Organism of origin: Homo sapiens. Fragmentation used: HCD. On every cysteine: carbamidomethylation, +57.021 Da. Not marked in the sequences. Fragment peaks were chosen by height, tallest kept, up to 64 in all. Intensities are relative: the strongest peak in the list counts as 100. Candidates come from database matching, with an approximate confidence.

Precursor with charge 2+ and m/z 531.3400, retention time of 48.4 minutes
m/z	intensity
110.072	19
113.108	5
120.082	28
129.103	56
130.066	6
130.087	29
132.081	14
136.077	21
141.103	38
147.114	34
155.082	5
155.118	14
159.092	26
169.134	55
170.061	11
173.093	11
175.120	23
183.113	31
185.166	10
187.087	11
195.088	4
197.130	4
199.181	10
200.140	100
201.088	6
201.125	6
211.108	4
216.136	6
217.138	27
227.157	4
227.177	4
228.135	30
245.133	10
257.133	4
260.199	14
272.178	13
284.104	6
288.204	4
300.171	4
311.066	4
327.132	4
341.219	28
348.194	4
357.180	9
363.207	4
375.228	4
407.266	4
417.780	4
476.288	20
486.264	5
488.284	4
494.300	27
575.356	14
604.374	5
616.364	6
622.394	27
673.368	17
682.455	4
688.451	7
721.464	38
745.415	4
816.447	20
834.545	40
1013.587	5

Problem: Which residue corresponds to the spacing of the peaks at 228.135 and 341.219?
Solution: That is a gap of 113.084, so it matches leucine or isoleucine (L/I) (residue mass 113.084).

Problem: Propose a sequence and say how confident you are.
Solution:
#1 NLLVKSFIK (prob. 0.99)

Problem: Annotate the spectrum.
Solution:
  147.114 y1 +K
  260.199 y2 +I
  407.266 y3 +F
  494.300 y4 +S
  622.394 y5 +K
  721.464 y6 +V
  834.545 y7 +L
  417.780 y7^2
  228.135 b2 +NL
  341.219 b3 +L
  129.103 y1-18
  130.087 y1-17
  476.288 y4-18
  211.108 b2-17
  200.140 a2
  199.181 int. LL-28
  216.136 int. KS
  227.177 int. LL
  348.194 int. SFI
  363.207 int. KSF
  120.082 imm F

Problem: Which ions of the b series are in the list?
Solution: b2 and b3.

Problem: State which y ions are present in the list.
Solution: y1, y2, y3, y4, y5, y6 and y7.

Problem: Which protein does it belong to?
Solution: THO complex subunit 7 (THOC7, Q6I9Y2), residues 28 to 36.